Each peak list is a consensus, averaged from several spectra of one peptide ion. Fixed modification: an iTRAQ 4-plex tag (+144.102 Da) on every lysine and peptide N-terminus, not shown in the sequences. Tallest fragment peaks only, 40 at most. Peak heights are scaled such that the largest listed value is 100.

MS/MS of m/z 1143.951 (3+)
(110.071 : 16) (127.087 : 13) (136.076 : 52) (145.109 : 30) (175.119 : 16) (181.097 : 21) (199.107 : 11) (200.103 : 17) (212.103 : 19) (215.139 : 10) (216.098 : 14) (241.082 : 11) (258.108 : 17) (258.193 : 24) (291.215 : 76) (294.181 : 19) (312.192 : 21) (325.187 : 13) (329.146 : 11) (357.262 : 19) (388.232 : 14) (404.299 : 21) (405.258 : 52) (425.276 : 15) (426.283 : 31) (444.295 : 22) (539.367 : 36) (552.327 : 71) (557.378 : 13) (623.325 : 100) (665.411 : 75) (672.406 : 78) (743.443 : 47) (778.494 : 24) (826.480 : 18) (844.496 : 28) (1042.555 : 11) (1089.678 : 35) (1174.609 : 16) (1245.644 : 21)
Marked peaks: 291.22: y1 +K, 405.26: y2 +N, 552.33: y3 +F, 665.41: y4 +L, 778.49: y5 +I, 1089.68: y8 +PTL, 258.19: b1 +L, 357.26: b2 +V, 444.30: b3 +S, 557.38: b4 +I, 672.41: b5 +D, 743.44: b6 +A, 844.50: b7 +T, 1174.61: b10 +SEN, 1245.64: b11 +A, 388.23: y2-NH3, 426.28: b3-H2O, 539.37: b4-H2O, 826.48: b7-H2O, 1042.56: b9-H2O, 181.10: internal PT-H2O, 199.11: internal PT, 200.10: internal AQ, 215.14: internal IT, 258.11: internal QE, 294.18: internal PTL-H2O, 312.19: internal PTL, 329.15: internal AQE, 425.28: internal PTLI, 136.08: Y immonium, 145.11: intact tag
Rank 1: LVSIDATSENALAQEYGITGYPTLILFNK
Reliability: near certain, 99%
Formula: C151[13C]6H249N35[15N]2O48
Cleavages seen: 15 of 28

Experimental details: The sample material stems from Plasmodium falciparum. MS/MS fragmentation: HCD.